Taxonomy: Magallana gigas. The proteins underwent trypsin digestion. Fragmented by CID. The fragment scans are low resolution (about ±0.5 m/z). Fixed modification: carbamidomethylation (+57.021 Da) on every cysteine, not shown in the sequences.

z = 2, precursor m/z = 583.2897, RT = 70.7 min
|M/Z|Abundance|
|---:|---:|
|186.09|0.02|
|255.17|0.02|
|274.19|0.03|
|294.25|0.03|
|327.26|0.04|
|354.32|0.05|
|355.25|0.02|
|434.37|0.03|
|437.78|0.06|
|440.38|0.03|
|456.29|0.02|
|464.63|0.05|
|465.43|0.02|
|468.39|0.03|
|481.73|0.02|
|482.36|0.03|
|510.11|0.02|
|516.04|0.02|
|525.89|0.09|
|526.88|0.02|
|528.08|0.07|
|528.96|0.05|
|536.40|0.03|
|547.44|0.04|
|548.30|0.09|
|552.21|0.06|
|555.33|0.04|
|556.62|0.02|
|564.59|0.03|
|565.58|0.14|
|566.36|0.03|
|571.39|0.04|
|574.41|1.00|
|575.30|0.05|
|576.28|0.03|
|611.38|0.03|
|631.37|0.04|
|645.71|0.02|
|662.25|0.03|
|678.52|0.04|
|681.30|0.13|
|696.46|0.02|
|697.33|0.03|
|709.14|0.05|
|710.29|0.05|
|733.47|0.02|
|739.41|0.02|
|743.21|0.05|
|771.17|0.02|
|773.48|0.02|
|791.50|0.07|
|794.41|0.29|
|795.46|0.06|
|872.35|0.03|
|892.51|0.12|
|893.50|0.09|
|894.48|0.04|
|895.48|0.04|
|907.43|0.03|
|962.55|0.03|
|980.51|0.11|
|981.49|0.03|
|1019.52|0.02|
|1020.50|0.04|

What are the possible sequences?
ANSVLEEEFK
Probability correct: 0.99

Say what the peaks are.
y2 +FK at 294.25; y4 +EE at 552.21; y5 +E at 681.30; y6 +L at 794.41; y7 +V at 893.50; y8 +S at 980.51; b2 +AN at 186.09; b8 at 872.35; b9 +F at 1019.52; y8-H2O at 962.55; b3-H2O at 255.17; precursor-H2O^2 at 574.41; y6 iso1 at 795.46; y7 iso1 at 894.48; y8 iso1 at 981.49